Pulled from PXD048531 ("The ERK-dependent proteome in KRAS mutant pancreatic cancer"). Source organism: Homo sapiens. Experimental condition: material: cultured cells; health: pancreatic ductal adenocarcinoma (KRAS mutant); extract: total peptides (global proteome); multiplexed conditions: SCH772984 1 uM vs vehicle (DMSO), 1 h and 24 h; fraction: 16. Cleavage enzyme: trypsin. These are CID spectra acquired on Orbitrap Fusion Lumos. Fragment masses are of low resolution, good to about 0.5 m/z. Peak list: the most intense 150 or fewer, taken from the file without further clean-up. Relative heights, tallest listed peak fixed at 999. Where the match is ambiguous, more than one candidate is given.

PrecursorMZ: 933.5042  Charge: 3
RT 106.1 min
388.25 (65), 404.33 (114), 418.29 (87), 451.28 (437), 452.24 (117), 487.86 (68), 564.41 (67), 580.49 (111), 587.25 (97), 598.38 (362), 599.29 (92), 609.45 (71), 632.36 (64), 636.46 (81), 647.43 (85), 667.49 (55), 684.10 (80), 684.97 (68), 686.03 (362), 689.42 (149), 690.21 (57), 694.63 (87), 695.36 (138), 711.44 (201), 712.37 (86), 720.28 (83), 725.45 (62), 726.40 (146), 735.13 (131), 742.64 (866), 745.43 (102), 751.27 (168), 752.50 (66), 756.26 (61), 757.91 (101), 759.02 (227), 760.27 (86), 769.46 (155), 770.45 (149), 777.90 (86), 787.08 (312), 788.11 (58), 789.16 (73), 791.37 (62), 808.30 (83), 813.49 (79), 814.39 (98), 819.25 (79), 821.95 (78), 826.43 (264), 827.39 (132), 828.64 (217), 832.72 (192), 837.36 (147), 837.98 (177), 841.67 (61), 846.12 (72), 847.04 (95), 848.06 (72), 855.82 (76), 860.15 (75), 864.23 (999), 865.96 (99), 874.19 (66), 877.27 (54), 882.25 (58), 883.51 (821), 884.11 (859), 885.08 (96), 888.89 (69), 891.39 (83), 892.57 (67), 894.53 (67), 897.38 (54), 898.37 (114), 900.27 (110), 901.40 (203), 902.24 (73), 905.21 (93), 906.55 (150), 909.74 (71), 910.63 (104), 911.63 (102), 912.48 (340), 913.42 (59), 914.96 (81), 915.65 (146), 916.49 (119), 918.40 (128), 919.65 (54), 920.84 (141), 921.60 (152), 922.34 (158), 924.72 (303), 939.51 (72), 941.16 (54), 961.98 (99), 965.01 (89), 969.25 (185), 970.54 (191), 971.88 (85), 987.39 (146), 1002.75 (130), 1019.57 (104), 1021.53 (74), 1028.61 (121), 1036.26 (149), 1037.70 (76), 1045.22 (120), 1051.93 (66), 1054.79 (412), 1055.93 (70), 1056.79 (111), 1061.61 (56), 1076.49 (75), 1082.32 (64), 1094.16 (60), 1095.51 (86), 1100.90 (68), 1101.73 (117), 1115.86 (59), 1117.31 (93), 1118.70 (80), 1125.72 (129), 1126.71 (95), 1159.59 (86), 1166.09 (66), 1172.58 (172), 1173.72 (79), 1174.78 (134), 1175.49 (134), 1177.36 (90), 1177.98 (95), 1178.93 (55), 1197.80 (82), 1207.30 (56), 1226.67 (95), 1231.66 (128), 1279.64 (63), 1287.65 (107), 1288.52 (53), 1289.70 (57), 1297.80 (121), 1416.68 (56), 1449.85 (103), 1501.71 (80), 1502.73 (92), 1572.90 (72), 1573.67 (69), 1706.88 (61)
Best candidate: [TMTpro]-VPTDEIEAQTLATADLDLM[Oxidation]K[TMTpro]
Posterior probability: 0.99
Molecular formula: C109[13C]14H206N24[15N]4O42S | Calculated mass: 2797.4916 Da | Mass error: -0.3 ppm | Backbone bonds with an ion: 13 of 19 | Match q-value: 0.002 | Protein: Anion exchange protein 2 (SLC4A2, P04920) | Location: 255-274 | Protein's organism: Homo sapiens
Fragment ions: 864.23: b14-H2O(2+) | 742.64: b11-H2O(2+) | 451.28: y1 | 1054.79: y6 | 686.03: b10-H2O(2+) | 598.38: y2 | 787.08: b12(2+) | 826.43: y4 | 711.44: y3 | 921.60: b15-H2O(2+) or y5-H2O | 689.42: a4 | 837.36: b13(2+) | 695.36: b10(2+) | 1174.78: b19(2+) | 827.39: y4 isotope | 1125.72: y7 | 1297.80: y9 | 452.24: y1 isotope | 404.33: b1 | 1287.65: b9 | 1226.67: y8 | 1126.71: y7 isotope | 599.29: y2 isotope | 1502.73: b11 isotope | 712.37: y3 isotope | 1159.59: b8 | 1501.71: b11 | 1572.90: b12 | 939.51: y5 | 1055.93: y6 isotope | 1288.52: b9 isotope